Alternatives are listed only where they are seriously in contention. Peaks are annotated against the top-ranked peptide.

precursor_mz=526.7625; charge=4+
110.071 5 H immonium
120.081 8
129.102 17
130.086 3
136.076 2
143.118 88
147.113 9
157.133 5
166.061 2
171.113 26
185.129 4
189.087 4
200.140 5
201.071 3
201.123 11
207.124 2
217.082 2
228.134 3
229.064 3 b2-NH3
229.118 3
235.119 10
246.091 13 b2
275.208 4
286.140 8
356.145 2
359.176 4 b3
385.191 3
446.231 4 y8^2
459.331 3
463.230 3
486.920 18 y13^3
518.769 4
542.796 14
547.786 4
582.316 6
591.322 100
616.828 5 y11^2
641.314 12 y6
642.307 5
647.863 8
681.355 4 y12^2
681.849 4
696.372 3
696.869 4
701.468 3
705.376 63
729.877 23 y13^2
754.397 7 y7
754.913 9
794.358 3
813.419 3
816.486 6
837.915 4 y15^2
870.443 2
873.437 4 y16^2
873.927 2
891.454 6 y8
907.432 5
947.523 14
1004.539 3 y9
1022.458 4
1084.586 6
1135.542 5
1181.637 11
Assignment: MNLASEPQ[Deamidated]EVLHIGSAHNR, 98%
Molecular formula: C88H142N28O30S
Calculated mass: 2103.0167 Da
Matched intensity: 18%
Neutral mass: 2103.021 Da
Order taken from the database: M1-N2, S5-E6, E9-V10, G14-R19

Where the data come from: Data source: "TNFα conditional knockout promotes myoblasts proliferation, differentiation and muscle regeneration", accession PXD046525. organism=Mus musculus. The enzyme used for digestion was trypsin. Fragment spectra were generated by HCD and measured on Orbitrap Exploris 480.